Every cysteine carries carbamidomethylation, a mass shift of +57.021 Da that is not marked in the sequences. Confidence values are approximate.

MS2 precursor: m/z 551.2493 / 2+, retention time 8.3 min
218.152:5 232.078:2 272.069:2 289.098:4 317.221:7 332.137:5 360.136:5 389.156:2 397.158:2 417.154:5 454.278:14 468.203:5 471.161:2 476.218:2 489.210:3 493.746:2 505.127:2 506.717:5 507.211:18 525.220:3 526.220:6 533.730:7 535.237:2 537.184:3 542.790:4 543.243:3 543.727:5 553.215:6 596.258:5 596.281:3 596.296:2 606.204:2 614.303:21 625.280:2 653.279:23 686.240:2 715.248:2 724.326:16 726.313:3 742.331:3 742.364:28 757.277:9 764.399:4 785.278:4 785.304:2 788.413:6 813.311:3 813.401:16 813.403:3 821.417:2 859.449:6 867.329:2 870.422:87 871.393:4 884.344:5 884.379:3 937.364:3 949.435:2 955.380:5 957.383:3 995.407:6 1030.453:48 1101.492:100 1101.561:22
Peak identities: {"1101.492": "p", "870.422": "y8", "1030.453": "y9", "742.364": "y6", "614.303": "y5", "507.211": "y9-NH3++", "454.278": "y4", "317.221": "y3", "884.344": "b8", "468.203": "internal CHVA", "332.137": "a4", "218.152": "y2", "360.136": "b4", "417.154": "internal CGAQ", "955.380": "b9", "289.098": "b3", "785.278": "b7", "525.220": "internal QCHV", "813.403": "y7", "937.364": "b9-H2O", "867.329": "b8-NH3", "232.078": "b2", "471.161": "b5-NH3"}
Candidates:
1. ACGAQCHVAK | 99%
Modifications: only the fixed ones
Molecular formula: C43H72N16O14S2
Calculated mass: 1100.4855 Da
Matched intensity: 65%
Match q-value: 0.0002
Species: Akkermansia muciniphila
Precursor neutral mass: 1100.484 Da
Peptide ends: one end was not made by the enzyme
Order not shown by the fragments: none

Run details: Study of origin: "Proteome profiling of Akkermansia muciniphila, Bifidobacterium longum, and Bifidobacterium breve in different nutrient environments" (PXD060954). The sample was sourced from Akkermansia muciniphila ATCC BAA-835. Recorded for this sample: strain: ATCC BAA-835; treatment: monoculture; medium: BHI base medium; material: cell pellet; time: 24 h. The proteins underwent trypsin digestion. Data were collected on timsTOF Pro.